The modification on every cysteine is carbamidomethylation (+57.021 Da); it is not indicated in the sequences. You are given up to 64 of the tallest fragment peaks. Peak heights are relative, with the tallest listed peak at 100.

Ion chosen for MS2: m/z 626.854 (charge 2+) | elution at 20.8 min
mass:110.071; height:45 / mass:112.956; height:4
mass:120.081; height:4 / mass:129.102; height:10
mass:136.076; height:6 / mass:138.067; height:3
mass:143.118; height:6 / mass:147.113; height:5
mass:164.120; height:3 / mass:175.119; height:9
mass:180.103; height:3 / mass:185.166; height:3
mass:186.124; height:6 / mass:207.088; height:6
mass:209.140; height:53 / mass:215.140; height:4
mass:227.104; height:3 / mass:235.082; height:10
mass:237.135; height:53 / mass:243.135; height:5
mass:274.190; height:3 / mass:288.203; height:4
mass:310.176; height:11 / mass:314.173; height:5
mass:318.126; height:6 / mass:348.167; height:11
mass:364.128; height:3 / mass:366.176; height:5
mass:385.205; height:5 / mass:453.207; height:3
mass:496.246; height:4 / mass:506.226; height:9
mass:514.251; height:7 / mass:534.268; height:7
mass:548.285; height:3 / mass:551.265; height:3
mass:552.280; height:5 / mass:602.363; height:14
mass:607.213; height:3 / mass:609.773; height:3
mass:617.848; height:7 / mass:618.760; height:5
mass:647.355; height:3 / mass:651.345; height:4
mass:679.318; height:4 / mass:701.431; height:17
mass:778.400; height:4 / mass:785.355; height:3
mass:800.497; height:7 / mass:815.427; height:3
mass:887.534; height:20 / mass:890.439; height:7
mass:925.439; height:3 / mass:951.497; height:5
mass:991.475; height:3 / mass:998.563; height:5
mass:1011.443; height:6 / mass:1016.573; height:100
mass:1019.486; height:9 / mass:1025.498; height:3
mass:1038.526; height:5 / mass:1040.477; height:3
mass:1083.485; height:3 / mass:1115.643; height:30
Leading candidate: HVESVVGTGVLR
Match probability: 99%
Modified residues: none
Molecular formula: C54H93N17O17
Bond coverage: 8 of 11
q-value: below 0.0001
Observed mass: 1251.693 Da
Order not shown by the fragments: G7-V10
What each peak is: 110.071 immonium H | 175.119 y1 | 209.140 a2 | 237.135 b2 | 288.203 y2 | 348.167 b3-H2O | 366.176 b3 | 453.207 b4 | 534.268 b5-H2O | 552.280 b5 | 602.363 y6 | 617.848 precursor-H2O++ | 651.345 b6 | 701.431 y7 | 800.497 y8 | 887.534 y9 | 998.563 y10-H2O | 1016.573 y10 | 1115.643 y11

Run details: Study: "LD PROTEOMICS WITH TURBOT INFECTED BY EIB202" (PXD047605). Sample origin: Scophthalmus maximus. Recorded for this sample: material: liver lipid droplets; time: 48 hours post-injection; treatment: PBS injection (control). Digestion was done with trypsin. The fragmentation method was HCD, and the measurements were made on Q Exactive HF.